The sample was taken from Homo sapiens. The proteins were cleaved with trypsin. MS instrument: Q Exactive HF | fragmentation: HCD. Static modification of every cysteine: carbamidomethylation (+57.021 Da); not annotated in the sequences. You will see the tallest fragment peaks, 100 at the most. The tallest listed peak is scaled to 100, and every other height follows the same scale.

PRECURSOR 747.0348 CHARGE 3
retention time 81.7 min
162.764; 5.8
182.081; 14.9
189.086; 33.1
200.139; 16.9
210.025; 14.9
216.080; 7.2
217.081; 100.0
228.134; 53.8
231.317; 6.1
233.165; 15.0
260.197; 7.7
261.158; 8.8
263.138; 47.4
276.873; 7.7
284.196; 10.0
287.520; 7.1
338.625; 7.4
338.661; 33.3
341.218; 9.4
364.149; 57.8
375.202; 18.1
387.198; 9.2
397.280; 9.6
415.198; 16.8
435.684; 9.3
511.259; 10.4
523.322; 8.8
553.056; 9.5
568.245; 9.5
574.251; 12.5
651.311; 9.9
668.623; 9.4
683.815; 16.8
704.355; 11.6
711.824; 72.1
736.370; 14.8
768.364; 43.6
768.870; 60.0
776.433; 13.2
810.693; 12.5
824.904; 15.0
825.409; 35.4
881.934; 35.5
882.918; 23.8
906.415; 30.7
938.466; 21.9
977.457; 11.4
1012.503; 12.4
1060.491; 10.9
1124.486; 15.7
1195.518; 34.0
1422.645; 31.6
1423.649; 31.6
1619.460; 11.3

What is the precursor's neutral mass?
2238.083 Da = 3 × (m/z − 1.00728).

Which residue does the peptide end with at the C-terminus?
K, lysine.

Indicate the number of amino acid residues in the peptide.
Residues: 20.

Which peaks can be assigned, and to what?
- y2, 260.197
- y7, 906.415
- y8, 977.457
- y9, 1124.486
- y10, 1195.518
- y13, 1422.645
- y13++, 711.824
- y14++, 768.364
- y15++, 824.904
- y16++, 881.934
- y17++, 938.466
- b2, 217.081
- b3, 364.149
- b6, 704.355
- y14-CH4SO++, 736.370
- b5-NH3, 574.251
- a2, 189.086
- internal LN-CO, 200.139
- internal LN, 228.134
- internal FL-CO, 233.165
- internal FL, 261.158
- internal LIG, 284.196
- internal LNL, 341.218
- internal FLN, 375.202
- y14++ 13C, 768.870
- y13 13C, 1423.649

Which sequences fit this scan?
{"SEFLNLIGGLAM[Oxidation]ACHDSFLK": "almost certain"}

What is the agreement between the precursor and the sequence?
Calculation gives m/z 747.0344, hence an error of +0.6 ppm.